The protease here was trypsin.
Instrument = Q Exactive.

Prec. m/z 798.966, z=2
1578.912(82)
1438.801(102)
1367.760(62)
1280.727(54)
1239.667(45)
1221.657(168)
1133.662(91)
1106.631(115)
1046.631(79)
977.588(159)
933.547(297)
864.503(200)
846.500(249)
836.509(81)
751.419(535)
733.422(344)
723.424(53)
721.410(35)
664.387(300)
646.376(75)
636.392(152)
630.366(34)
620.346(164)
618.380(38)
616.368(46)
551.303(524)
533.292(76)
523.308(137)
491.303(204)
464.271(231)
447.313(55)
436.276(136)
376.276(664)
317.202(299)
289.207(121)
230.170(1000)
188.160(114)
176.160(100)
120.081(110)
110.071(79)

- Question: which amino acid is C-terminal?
  Lysine, symbol K.

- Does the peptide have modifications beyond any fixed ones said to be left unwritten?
  Yes, it is modified: a TMT 6/10/11-plex tag on the N-terminus and a TMT 6/10/11-plex tag on K10.

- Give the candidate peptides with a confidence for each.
  [TMT6plex]-SFSISILEDK[TMT6plex], 99%

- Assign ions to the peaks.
  imm. F 120.081
cleaved tag 230.170
a1 289.207
b1 317.202
y1 376.276
a2 436.276
b2 464.271
y2 491.303
a3 523.308
b3-H2O 533.292
b3 551.303
y3 620.346
a4 636.392
b4-H2O 646.376
b4 664.387
a5 723.424
y4 733.422
b5 751.419
a6 836.509
b6 864.503
y6 933.547
b7 977.588
y7 1046.631
b8 1106.631
y8 1133.662
b9 1221.657
y9 1280.727